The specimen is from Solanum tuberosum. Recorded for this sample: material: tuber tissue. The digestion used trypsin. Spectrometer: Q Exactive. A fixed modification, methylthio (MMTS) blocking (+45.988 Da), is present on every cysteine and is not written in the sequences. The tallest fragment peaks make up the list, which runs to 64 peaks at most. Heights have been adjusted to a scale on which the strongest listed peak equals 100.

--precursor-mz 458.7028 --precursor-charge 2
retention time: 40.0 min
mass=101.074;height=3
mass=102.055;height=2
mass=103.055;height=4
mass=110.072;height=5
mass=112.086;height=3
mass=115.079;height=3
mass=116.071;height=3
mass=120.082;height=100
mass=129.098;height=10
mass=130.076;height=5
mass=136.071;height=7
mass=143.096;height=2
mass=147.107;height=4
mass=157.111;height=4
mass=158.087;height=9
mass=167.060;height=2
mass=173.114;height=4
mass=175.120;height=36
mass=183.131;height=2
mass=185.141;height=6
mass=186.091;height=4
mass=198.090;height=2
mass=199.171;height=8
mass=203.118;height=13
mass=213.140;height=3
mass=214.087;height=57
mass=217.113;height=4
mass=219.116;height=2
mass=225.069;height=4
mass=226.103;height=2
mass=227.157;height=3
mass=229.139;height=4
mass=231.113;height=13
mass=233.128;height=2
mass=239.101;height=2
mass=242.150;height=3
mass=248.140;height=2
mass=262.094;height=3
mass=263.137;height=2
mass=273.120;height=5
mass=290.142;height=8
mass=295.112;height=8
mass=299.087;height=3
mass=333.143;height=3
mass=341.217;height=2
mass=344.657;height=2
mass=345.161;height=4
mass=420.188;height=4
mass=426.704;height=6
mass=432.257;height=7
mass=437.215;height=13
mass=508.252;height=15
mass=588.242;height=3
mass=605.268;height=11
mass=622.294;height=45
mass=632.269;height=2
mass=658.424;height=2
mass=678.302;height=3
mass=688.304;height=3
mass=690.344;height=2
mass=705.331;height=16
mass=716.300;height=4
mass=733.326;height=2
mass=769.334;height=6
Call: FM[+15.9949]NAFDR
Estimated confidence: 99%
Elemental formula: C40H57N11O12S
Precursor mass error: +0.2 ppm
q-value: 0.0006
Residues the ladder does not order: none
Labelled peaks: 175.120 y1; 290.142 y2; 437.215 y3; 508.252 y4; 622.294 y5; 769.334 y6; 295.112 b2; 273.120 y2-NH3; 420.188 y3-NH3; 605.268 y5-NH3; 705.331 y6-CH4SO; 231.113 b2-CH4SO; 426.704 precursor-CH4SO^2+; 112.086 Imm-R-NH3; 120.082 Imm-F